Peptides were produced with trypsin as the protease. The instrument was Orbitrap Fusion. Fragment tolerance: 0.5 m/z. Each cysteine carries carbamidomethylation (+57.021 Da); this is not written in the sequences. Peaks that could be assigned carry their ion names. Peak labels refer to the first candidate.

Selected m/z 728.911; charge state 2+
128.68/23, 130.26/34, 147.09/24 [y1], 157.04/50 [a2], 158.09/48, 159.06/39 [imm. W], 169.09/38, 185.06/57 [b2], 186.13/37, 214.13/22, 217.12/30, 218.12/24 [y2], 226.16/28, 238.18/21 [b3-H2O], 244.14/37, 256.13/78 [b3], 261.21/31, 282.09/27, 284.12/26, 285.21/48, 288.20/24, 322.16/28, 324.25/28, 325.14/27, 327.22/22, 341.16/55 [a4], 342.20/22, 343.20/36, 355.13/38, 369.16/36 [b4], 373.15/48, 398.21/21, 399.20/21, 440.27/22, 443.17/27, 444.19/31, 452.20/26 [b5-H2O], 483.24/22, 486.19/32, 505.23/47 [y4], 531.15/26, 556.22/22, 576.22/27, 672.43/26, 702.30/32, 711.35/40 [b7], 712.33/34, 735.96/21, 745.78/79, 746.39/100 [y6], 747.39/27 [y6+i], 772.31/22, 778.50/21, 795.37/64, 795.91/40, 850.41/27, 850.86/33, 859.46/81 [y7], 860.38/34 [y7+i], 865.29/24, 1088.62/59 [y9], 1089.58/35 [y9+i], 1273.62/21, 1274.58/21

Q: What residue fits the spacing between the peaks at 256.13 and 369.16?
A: The observed gap, 113.03, agrees with the residue mass of leucine or isoleucine (L/I), 113.08.

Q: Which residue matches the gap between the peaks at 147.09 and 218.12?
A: The difference is 71.03, which corresponds to alanine (A), residue mass 71.04.

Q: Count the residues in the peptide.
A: Peptide length = 13 residues.

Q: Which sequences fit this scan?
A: SPALTQILQWTAK
Confidence: 0.99

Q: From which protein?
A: Cytochrome P450 (Tery_0181, Q11A02), residues 9 to 21.

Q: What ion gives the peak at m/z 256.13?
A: The signal at m/z 256.13 corresponds to b3, namely the first 3 residues (SPA), charge 1+.

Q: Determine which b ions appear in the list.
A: b2, b3, b4 and b7.

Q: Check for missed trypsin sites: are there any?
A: No missed cleavages.